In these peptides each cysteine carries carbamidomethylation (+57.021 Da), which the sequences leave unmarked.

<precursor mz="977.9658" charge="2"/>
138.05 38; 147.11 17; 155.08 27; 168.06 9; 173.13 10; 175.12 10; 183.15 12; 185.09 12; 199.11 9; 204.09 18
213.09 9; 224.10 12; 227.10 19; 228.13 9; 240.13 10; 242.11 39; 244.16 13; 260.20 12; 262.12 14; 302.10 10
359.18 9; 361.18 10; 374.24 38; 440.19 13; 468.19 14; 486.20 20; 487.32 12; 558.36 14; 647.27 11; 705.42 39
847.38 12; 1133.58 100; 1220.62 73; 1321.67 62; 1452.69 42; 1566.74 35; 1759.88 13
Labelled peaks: y1 = 147.11; y2 = 260.20; y3 = 374.24; y4 = 487.32; y5 = 558.36; y6 = 705.42; y10 = 1133.58; y11 = 1220.62; y12 = 1321.67; y13 = 1452.69; y14 = 1566.74; b2 = 155.08; b3 = 242.11; b3-H2O = 224.10; b5-NH3 = 486.20; internal PS = 185.09; internal PE-CO = 199.11; internal PE = 227.10; internal IN = 228.13; internal FN = 262.12
Matches:
* GPSFNMTSPESDFAINLK: almost certain
Elemental formula: C86H131N21O29S | Monoisotopic mass: 1953.9142 Da | Mass error: +1.4 ppm | Matched intensity: 73% | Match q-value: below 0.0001 | Protein: AHNAK nucleoprotein (AHNAK, A0A5F7ZZ82) | Protein positions: 5567-5584 | Protein's organism: Macaca mulatta | Precursor neutral mass: 1953.917 Da | Stretches of unproven order: G1-P2, P9-D12

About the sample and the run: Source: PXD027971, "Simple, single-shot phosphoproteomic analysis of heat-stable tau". Species listed for the study: Macaca mulatta and Rattus norvegicus. The protein sample was treated with trypsin for digestion. The instrument was Q Exactive.